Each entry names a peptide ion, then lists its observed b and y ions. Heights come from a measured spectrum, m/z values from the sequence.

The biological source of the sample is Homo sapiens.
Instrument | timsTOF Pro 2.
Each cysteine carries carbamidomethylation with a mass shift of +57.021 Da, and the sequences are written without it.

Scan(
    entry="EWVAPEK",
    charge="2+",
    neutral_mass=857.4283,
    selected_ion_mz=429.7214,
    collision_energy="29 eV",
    mz_values=[276.155, 316.129, 373.208, 415.198, 444.245, 543.314, 729.393],
    intensity_values=[19, 17, 100, 16, 98, 25, 16],
    label=["y(2)", "b(2)", "y(3)", "b(3)", "y(4)", "y(5)", "y(6)"]
)

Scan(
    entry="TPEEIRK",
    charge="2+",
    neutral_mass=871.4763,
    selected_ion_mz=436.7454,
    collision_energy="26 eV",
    mz_values=[199.108, 303.214, 328.150, 416.298, 457.193, 545.341, 570.277, 674.383, 726.378, 771.436],
    intensity_values=[7, 5, 10, 12, 9, 60, 8, 100, 5, 63],
    label=["b(2)", "y(2)", "b(3)", "y(3)", "b(4)", "y(4)", "b(5)", "y(5)", "b(6)", "y(6)"]
)

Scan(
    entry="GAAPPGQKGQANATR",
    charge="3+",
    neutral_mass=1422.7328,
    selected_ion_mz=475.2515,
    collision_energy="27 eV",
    mz_values=[297.156, 347.204, 423.233, 451.230, 461.247, 487.262, 515.773, 532.284, 564.299, 574.794, 579.289, 612.826, 648.344, 660.342, 717.364, 764.405, 845.459, 973.517, 1030.539, 1127.592],
    intensity_values=[13, 9, 8, 12, 10, 14, 22, 8, 100, 15, 2, 85, 13, 9, 13, 10, 9, 6, 9, 5],
    label=["b(4)", "y(3)", "y(8)(2+)", "b(6)", "y(4)", "y(9)(2+)", "y(10)(2+)", "y(5)", "y(11)(2+)", "b(13)(2+)", "b(7)", "y(12)(2+)", "y(13)(2+)", "y(6)", "y(7)", "b(9)", "y(8)", "y(9)", "y(10)", "y(11)"]
)

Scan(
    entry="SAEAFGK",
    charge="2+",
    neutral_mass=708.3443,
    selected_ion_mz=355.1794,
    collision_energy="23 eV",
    mz_values=[204.134, 288.119, 351.203, 359.156, 422.240, 551.282, 563.246, 622.320],
    intensity_values=[13, 16, 24, 14, 57, 100, 19, 35],
    label=["y(2)", "b(3)", "y(3)", "b(4)", "y(4)", "y(5)", "b(6)", "y(6)"]
)

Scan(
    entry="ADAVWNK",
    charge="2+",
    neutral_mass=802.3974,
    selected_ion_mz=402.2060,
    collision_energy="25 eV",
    mz_values=[258.108, 261.156, 447.235, 546.303, 617.341, 657.299, 732.367],
    intensity_values=[28, 29, 26, 25, 94, 30, 100],
    label=["b(3)", "y(2)", "y(3)", "y(4)", "y(5)", "b(6)", "y(6)"]
)

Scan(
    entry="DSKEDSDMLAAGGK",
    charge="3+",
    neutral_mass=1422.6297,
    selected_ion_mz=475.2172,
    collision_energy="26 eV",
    mz_values=[261.156, 332.193, 403.230, 454.669, 460.204, 511.211, 516.314, 575.231, 610.759, 647.354, 662.263, 762.381, 777.290, 908.330, 1021.414, 1092.451],
    intensity_values=[30, 26, 100, 17, 30, 23, 82, 44, 27, 19, 15, 14, 72, 54, 4, 13],
    label=["y(3)", "y(4)", "y(5)", "b(8)(2+)", "b(4)", "b(9)(2+)", "y(6)", "b(5)", "b(12)(2+)", "y(7)", "b(6)", "y(8)", "b(7)", "b(8)", "b(9)", "b(10)"]
)

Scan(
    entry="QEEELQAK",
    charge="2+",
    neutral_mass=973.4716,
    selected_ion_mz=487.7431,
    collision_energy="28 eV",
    mz_values=[218.150, 258.108, 346.208, 387.151, 459.293, 516.194, 588.335, 629.278, 717.378, 828.373, 846.420],
    intensity_values=[11, 12, 40, 13, 72, 10, 43, 5, 100, 8, 19],
    label=["y(2)", "b(2)", "y(3)", "b(3)", "y(4)", "b(4)", "y(5)", "b(5)", "y(6)", "b(7)", "y(7)"]
)

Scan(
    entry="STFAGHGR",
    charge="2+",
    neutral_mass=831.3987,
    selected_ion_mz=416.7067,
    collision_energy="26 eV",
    mz_values=[232.140, 369.199, 407.193, 426.221, 497.258, 644.326, 745.374],
    intensity_values=[16, 18, 9, 64, 58, 100, 23],
    label=["y(2)", "y(3)", "b(4)", "y(4)", "y(5)", "y(6)", "y(7)"]
)

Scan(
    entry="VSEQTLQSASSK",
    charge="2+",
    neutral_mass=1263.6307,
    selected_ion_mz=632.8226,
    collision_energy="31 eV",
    mz_values=[234.145, 321.177, 392.214, 444.209, 479.246, 545.257, 607.305, 658.341, 720.389, 786.399, 821.436, 873.431, 944.468, 949.495, 1031.500, 1078.537, 1118.532, 1165.570],
    intensity_values=[8, 17, 26, 29, 41, 17, 82, 31, 89, 17, 100, 13, 13, 32, 12, 36, 16, 31],
    label=["y(2)", "y(3)", "y(4)", "b(4)", "y(5)", "b(5)", "y(6)", "b(6)", "y(7)", "b(7)", "y(8)", "b(8)", "b(9)", "y(9)", "b(10)", "y(10)", "b(11)", "y(11)"]
)

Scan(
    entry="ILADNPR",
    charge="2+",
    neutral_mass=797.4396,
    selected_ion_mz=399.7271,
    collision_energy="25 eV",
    mz_values=[272.172, 386.215, 501.242, 572.279, 624.335, 685.363],
    intensity_values=[16, 31, 10, 100, 5, 56],
    label=["y(2)", "y(3)", "y(4)", "y(5)", "b(6)", "y(6)"]
)

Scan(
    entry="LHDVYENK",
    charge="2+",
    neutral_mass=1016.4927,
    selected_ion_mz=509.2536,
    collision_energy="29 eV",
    mz_values=[251.150, 261.156, 366.177, 390.198, 553.262, 628.309, 652.330, 757.352, 767.357, 871.394],
    intensity_values=[34, 42, 31, 48, 71, 11, 20, 13, 100, 16],
    label=["b(2)", "y(2)", "b(3)", "y(3)", "y(4)", "b(5)", "y(5)", "b(6)", "y(6)", "b(7)"]
)

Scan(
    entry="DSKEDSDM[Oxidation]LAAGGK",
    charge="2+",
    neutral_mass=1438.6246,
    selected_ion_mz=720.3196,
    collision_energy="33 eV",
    mz_values=[261.156, 332.193, 403.230, 460.204, 575.231, 662.263, 663.349, 777.290, 778.376, 865.408, 980.435, 1109.478, 1179.483, 1236.505, 1237.573],
    intensity_values=[81, 40, 69, 15, 95, 66, 100, 100, 67, 62, 82, 66, 86, 59, 53],
    label=["y(3)", "y(4)", "y(5)", "b(4)", "b(5)", "b(6)", "y(7)", "b(7)", "y(8)", "y(9)", "y(10)", "y(11)", "b(11)", "b(12)", "y(12)"]
)

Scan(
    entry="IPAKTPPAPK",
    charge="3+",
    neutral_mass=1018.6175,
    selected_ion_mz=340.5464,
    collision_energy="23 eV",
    mz_values=[244.166, 369.729, 412.255, 453.774, 509.308, 511.324, 610.356, 738.451, 809.488],
    intensity_values=[100, 34, 27, 38, 71, 24, 36, 38, 34],
    label=["y(2)", "y(7)(2+)", "y(4)", "y(9)(2+)", "y(5)", "b(5)", "y(6)", "y(7)", "y(8)"]
)